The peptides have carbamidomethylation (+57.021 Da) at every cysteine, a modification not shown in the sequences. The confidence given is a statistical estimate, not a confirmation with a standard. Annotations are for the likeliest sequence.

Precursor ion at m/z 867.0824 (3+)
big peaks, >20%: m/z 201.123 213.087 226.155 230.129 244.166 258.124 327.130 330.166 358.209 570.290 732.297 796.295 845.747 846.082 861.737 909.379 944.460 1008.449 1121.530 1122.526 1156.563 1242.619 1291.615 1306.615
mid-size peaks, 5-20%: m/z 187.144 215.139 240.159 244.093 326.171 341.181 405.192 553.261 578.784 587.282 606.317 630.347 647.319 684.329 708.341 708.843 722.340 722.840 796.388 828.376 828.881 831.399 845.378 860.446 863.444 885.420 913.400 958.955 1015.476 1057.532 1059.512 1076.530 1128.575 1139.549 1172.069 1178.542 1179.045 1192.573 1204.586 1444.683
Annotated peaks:
  244.166 y2
  358.209 y3
  570.290 y5
  684.329 y6
  831.399 y7
  1059.512 y9
  1156.563 y10
  578.784 y10^2+
  647.319 y11^2+
  796.388 y14^2+
  796.295 b6
  909.379 b7
  1008.449 b8
  1121.530 b9
  1192.573 b10
  1306.615 b11
  722.340 b12^2+
  828.376 b14^2+
  1015.476 b17^2+
  1178.542 b20^2+
  226.155 y2-H2O
  341.181 y3-NH3
  553.261 y5-NH3
  1139.549 y10-NH3
  258.124 b2-H2O
  405.192 b3-H2O
  732.297 b6-CH4SO
  845.378 b7-CH4SO
  1057.532 b9-CH4SO
  1128.575 b10-CH4SO
  1242.619 b11-CH4SO
  845.747 precursor-CH4SO^3+
  213.087 internal PD
  326.171 internal PDI
  327.130 internal NPD
  587.282 internal PDIFN
  722.840 b12^2+ 13C
  828.881 b14^2+ 13C
  846.082 precursor-CH4SO^3+ 13C
  1122.526 b9 13C
  1179.045 b20^2+ 13C
Proposed sequence: QFFM(ox)ED(-h2o)IVLANHPDIFNPDNPK [0.45] / QFFM(ox)E(-h2o)DIVLANHPDIFNPDNPK [0.35]
The peaks do not settle the modification site.
Protein: Double-strand break repair protein MRE11 (MRE11, P49959)
Residues: 306-327
Species: Homo sapiens

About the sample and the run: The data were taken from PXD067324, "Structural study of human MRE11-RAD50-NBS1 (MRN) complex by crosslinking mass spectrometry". Origin (species): Homo sapiens. Sample details: material: purified recombinant MRN complex with ATM and DNA; strain: Expi293F (expression host); treatment: BS3 crosslinking with 80 bp dsDNA, ATP and ATM; extract: in-gel trypsin digest. Peptides were produced with trypsin as the protease. Which instrument? Orbitrap Exploris 480. Note that fragments of known charge are reported as if singly charged.